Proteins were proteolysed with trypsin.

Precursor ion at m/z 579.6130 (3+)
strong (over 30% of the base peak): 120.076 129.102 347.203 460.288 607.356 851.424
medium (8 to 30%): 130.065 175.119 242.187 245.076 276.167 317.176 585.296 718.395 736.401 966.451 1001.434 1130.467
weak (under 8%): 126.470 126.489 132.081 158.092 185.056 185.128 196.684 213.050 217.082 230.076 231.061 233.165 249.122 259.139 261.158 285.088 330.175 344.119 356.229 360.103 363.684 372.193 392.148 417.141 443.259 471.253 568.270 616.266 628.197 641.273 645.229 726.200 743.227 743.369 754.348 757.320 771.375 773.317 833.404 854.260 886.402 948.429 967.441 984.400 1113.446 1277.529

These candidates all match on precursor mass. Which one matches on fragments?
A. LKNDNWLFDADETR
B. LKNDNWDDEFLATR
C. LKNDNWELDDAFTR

The answer is B, LKNDNWDDEFLATR. The matched b and y ions number 8 for A, 17 for B and 8 for C.

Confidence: probable, 90%
Also possible: KLNDNWDDEFLATR [outside chance, 10%]
Ions assigned (best match): 158.092 = y1-NH3 | 175.119 = y1 | 185.128 = internal LA | 217.082 = internal DE-CO | 230.076 = internal ND | 231.061 = internal DD | 233.165 = internal FL-CO | 242.187 = b2 | 245.076 = internal DE | 259.139 = y2-NH3 | 261.158 = internal FL | 276.167 = y2 | 330.175 = y3-NH3 | 344.119 = internal NDN | 347.203 = y3 | 356.229 = b3 | 360.103 = internal DDE | 392.148 = internal DEF | 417.141 = internal WDD | 443.259 = y4-NH3 | 460.288 = y4 | 471.253 = b4 | 568.270 = b5-NH3 | 585.296 = b5 | 607.356 = y5 | 718.395 = y6-H2O | 736.401 = y6 | 754.348 = b6-NH3 | 771.375 = b6 | 833.404 = y7-H2O | 851.424 = y7 | 886.402 = b7 | 948.429 = y8-H2O | 966.451 = y8 | 984.400 = b8-NH3 | 1001.434 = b8 | 1113.446 = b9-NH3 | 1130.467 = b9 | 1277.529 = b10